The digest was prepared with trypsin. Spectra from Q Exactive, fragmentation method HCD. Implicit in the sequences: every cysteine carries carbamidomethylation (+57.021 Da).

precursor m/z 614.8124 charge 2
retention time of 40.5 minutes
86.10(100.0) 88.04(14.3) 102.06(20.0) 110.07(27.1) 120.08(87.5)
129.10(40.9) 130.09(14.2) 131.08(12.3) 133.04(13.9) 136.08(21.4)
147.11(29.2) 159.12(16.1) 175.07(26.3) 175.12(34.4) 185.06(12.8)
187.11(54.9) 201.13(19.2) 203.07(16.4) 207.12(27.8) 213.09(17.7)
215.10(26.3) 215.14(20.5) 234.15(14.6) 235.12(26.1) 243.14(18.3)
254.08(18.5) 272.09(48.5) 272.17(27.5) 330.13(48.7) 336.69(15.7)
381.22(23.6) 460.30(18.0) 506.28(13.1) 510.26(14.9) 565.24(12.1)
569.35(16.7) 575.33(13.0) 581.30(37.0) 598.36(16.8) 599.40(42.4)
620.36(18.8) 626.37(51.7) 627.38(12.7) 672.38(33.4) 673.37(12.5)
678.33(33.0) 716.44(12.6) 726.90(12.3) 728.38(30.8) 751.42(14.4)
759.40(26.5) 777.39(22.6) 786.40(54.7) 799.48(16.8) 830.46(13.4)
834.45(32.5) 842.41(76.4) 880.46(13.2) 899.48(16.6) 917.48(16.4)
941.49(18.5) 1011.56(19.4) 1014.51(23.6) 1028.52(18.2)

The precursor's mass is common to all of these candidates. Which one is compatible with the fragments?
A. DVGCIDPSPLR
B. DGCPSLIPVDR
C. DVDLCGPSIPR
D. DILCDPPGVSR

Answer: C (DVDLCGPSIPR). Matched b and y ions: 4 for A, 2 for B, 9 for C and 1 for D.

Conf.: 99%
Peak identities:
| m/z | ion |
|---|---|
| 86.10 | imm. L/I |
| 88.04 | a1 |
| 133.04 | imm. C(cam) |
| 175.12 | y1 |
| 187.11 | a2 |
| 215.10 | b2 |
| 272.17 | y2 |
| 330.13 | b3 |
| 569.35 | y5 |
| 626.37 | y6 |
| 786.40 | y7 |
| 899.48 | y8 |
| 1014.51 | y9 |